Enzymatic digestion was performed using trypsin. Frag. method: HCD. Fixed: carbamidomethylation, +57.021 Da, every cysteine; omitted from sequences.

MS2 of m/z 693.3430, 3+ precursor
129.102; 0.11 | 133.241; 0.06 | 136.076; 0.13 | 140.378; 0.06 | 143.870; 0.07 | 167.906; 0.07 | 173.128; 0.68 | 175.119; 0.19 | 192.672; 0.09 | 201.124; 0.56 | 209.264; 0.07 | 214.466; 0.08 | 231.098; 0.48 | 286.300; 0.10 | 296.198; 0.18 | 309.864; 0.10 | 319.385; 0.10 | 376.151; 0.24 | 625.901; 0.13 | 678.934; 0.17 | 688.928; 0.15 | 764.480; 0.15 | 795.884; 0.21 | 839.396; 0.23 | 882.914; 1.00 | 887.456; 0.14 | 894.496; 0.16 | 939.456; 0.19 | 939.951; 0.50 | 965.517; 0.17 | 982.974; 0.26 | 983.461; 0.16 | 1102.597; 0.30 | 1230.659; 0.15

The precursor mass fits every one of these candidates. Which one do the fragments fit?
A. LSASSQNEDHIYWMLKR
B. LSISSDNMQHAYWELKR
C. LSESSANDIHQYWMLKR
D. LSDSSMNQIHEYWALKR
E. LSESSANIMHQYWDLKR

The answer is LSISSDNMQHAYWELKR, option B.

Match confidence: 99%
Fragment assignments: 882.91 y14++, 173.13 a2, 201.12 b2, 1102.60 y8, 982.97 y16++, 839.40 y13++, 795.88 y12++, 175.12 y1, 939.46 y15++, 296.20 b3-H2O, 965.52 y7, 894.50 y6, 1230.66 y9, 136.08 Y immonium